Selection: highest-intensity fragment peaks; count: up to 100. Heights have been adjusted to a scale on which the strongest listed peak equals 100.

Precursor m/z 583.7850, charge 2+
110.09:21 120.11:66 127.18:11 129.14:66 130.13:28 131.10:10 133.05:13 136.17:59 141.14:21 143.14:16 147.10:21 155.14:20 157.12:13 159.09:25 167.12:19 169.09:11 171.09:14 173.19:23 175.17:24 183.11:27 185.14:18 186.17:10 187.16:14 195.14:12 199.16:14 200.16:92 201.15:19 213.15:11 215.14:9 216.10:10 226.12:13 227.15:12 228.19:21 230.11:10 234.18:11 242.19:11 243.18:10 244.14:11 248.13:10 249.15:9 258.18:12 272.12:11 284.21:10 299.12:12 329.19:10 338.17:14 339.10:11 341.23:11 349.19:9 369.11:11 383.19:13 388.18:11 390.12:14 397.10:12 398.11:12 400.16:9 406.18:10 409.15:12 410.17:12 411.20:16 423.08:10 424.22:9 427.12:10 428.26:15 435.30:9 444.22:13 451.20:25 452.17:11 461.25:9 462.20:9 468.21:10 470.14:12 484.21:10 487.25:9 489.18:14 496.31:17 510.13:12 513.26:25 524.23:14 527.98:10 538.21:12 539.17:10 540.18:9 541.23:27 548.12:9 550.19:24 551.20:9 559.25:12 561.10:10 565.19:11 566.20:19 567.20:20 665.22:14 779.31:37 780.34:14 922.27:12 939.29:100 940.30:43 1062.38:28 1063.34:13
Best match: NIC[+57.0215]NDVLYR
Chance of being right: 99%
Modified residues: carbamidomethylation on C3
Intensity explained: 28%
Bond coverage: 7 of 8
Residues whose order the peaks leave open: N1-I2
Annotation: imm. Y = 136.17, y1+ = 175.17, a2+ = 200.16, b2+ = 228.19, y2+ = 338.17, b3+ = 388.18, y3+ = 451.20, b4-H2O+ = 484.21, y4+ = 550.19, y4+ 13C = 551.20, y5+ = 665.22, y6+ = 779.31, y6+ 13C = 780.34, y7+ = 939.29, y7+ 13C = 940.30

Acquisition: The material is from Plasmodium berghei anka. Fragment masses are of low resolution, good to about 0.5 m/z.